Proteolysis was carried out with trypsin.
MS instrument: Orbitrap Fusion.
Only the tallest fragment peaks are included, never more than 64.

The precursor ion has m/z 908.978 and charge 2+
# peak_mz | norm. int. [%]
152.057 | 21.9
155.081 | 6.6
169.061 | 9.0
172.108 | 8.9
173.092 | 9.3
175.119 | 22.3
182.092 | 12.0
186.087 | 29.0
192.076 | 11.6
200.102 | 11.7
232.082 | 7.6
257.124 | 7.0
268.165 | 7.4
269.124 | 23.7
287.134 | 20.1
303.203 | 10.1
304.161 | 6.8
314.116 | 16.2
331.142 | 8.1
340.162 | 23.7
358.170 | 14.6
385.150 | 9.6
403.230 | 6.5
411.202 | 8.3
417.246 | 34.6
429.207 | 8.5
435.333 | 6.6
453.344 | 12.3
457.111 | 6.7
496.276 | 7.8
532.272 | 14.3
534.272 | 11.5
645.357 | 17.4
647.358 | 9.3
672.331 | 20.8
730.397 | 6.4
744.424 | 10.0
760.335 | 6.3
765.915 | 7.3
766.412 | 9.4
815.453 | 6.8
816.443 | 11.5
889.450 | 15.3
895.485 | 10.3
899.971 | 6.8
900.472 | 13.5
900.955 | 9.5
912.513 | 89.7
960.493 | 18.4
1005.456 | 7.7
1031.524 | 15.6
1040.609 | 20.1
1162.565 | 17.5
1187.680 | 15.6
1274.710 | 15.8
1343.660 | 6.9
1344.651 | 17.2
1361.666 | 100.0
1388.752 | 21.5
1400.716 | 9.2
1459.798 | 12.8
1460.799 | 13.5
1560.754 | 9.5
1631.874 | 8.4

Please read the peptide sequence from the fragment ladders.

The neutral mass is 1815.941 Da for the 2+ precursor at m/z 908.978.

Start at 19.018 (water plus a proton) and follow the y series from the C-terminus:
y ion 303.203: +284.185 = a gap that fits K + R (order open)
y ion 417.246: +114.043 = N
y ion 532.272: +115.026 = D
y ion 645.357: +113.085 = L/I
y ion 744.424: +99.067 = V
y ion 815.453: +71.029 = A
y ion 912.513: +97.060 = P
y ion 1040.609: +128.096 = K
y ion 1187.680: +147.071 = F
y ion 1274.710: +87.030 = S
y ion 1388.752: +114.042 = N
y ion 1459.798: +71.046 = A
y ion 1631.874: +172.076 = a gap that fits A + T (order open)
From the last y ion up to MH+: 185.07 = a gap that fits A + N, or G + Q (order open)

Take a proton (1.007) as the start and read the b series from the N-terminus:
b2 186.087: +185.080 = a gap that fits A + N, or G + Q (order open)
b3 287.134: +101.047 = T
b4 358.170: +71.036 = A
b5 429.207: +71.037 = A
b ion 1400.716: +971.509 = a gap, left open

Combined: [185.080 Da]TAANSFKPAVLDN[284.185 Da]. These steps give only the mass of each gap. Read L as L or I.

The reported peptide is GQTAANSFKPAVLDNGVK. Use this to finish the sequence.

- GQ: calculated 185.080, observed 185.080
- GVK: calculated 284.185, observed 284.185
The whole peptide comes to 1815.948 Da, against 1815.941 measured.

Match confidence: confident
Matched peaks: 912.513: y9, 417.246: y4, 186.087: b2, 340.162: b4-18, 269.124: b3-18, 1388.752: y13, 287.134: b3, 1040.609: y10, 645.357: y6, 1274.710: y12, 1187.680: y11, 358.170: b4, 532.272: y5, 900.472: parent-17^2, 1460.799: y14 isotope, 1459.798: y14, 816.443: y16^2, 895.485: y9-17, 303.203: y3, 744.424: y7, 766.412: y15^2 isotope, 173.092: internal TA, 1400.716: b14, 169.061: b2-17, 429.207: b5, 1631.874: y16, 411.202: b5-18, 496.276: internal PAVLD, 268.165: internal PAV, 765.915: y15^2, 257.124: internal AAN, 815.453: y8, 899.971: parent-18^2, 155.081: internal TA-18, 730.397: y14^2